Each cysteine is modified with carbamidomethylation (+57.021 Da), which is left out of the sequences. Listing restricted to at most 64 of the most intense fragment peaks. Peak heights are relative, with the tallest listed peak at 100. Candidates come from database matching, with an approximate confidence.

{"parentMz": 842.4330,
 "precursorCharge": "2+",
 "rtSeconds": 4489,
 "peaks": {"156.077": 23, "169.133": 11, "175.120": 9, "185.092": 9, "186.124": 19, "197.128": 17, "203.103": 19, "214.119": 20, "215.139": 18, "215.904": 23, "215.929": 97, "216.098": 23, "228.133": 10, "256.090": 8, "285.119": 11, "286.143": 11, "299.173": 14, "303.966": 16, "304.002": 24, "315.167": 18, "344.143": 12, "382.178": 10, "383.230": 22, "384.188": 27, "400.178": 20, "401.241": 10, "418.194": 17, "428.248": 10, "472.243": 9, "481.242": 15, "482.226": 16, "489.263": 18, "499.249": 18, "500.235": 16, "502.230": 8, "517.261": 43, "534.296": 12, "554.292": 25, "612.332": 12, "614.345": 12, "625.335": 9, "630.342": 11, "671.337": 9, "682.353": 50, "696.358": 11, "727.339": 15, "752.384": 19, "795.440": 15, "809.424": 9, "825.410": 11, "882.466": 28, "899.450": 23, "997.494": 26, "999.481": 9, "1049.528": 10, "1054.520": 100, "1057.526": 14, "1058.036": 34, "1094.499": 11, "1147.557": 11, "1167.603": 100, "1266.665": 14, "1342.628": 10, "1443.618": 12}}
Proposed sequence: TTTNVLGDSLGAGIVEH
Conf.: 99%
Monoisotopic mass: 1682.8475 Da
Error: +2.3 ppm
Protein match: Excitatory amino acid transporter 1 (SLC1A3, P46411)
Protein positions: 480-496
Measured neutral mass: 1682.851 Da
Cleavage: one end was not made by the enzyme
Order not shown by the fragments: T3-N4, G13-I14
Fragment annotation:
* 1054.52 = y11
* 1167.60 = y12
* 682.35 = y7
* 517.26 = b5
* 882.47 = y9
* 384.19 = y3
* 997.49 = y10
* 554.29 = y5
* 216.10 = int. TN
* 156.08 = y1
* 214.12 = int. NV
* 400.18 = b4-H2O
* 203.10 = b2
* 186.12 = int. NV-CO
* 489.26 = a5
* 499.25 = y10^2+
* 315.17 = int. TNV
* 418.19 = b4
* 500.24 = b5-NH3
* 795.44 = y8
* 1266.67 = y13
* 299.17 = int. LGAG
* 612.33 = b6-H2O
* 286.14 = b3-H2O
* 285.12 = y2
* 630.34 = b6
* 428.25 = int. TNVL
* 625.34 = y6
* 185.09 = b2-H2O

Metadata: Taxon: Bos taurus. Conditions of this sample: material: hypothalamic arcuate nucleus. The proteins had been digested by trypsin. Spectra were recorded on Q Exactive HF using HCD fragmentation.